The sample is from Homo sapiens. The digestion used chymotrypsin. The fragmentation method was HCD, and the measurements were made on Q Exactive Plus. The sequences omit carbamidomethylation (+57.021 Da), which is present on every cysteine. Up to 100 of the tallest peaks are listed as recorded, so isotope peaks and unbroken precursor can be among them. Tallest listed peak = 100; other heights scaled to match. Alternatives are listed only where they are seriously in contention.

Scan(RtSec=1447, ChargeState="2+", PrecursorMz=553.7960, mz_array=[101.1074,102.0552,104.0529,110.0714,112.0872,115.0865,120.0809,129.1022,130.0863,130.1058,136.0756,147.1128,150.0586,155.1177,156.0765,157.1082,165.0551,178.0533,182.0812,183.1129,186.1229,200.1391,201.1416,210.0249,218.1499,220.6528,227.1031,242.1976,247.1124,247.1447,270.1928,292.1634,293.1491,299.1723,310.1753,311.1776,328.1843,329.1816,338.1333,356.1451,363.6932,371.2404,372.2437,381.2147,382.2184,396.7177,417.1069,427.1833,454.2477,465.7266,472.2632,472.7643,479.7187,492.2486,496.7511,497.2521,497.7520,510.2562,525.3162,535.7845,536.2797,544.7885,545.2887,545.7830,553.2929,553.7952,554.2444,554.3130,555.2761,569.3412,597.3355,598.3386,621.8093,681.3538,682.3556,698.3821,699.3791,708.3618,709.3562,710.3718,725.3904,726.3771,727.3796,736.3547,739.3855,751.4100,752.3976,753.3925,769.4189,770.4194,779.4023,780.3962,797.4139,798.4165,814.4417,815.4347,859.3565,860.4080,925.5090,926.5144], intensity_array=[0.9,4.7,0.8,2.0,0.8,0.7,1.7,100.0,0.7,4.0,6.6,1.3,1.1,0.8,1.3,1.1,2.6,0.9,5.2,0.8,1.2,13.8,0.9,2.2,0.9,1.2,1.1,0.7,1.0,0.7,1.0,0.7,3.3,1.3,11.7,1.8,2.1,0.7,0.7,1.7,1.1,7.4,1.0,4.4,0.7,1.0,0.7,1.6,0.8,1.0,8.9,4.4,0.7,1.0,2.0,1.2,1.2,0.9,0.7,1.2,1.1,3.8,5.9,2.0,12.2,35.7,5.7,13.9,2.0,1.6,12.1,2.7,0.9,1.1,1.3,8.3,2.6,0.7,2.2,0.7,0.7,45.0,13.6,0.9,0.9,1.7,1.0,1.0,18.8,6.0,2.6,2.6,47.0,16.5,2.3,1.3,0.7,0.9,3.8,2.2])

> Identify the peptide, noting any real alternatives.
RITPEEAKY (99%)

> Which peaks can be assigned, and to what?
imm. K = 101.1074 | imm. E = 102.0552 | imm. R-NH3 = 112.0872 | imm. Y = 136.0756 | y(1) = 182.0812 | internal AK = 200.1391 | internal AK 13C = 201.1416 | internal PE = 227.1031 | a(2) = 242.1976 | b(2) = 270.1928 | y(2)-H2O = 292.1634 | y(2)-NH3 = 293.1491 | b(5)²⁺ = 299.1723 | y(2) = 310.1753 | y(2) 13C = 311.1776 | internal EAK = 329.1816 | internal PEE-H2O = 338.1333 | internal PEE = 356.1451 | b(6)²⁺ = 363.6932 | b(3) = 371.2404 | b(3) 13C = 372.2437 | y(3) = 381.2147 | y(3) 13C = 382.2184 | internal PEEA = 427.1833 | y(4)-H2O = 492.2486 | y(4) = 510.2562 | p-H2O²⁺ = 544.7885 | p-NH3²⁺ = 545.2887 | p²⁺ = 553.7952 | internal PEEAK = 555.2761 | a(5) = 569.3412 | b(5) = 597.3355 | b(5) 13C = 598.3386 | a(6) = 698.3821 | a(6) 13C = 699.3791 | b(6)-H2O = 708.3618 | b(6)-NH3 = 709.3562 | b(6) = 726.3771 | b(6) 13C = 727.3796 | y(6) = 736.3547 | a(7) = 769.4189 | a(7) 13C = 770.4194 | b(7)-H2O = 779.4023 | b(7)-NH3 = 780.3962 | b(7) = 797.4139 | b(7) 13C = 798.4165 | b(8) = 925.5090 | b(8) 13C = 926.5144

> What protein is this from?
Small ribosomal subunit protein eS4, X isoform (RPS4X, P62701), residues 113 to 121.

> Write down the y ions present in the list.
y1, y2, y3, y4 and y6.

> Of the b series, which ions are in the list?
b2, b3, b5, b6, b7 and b8.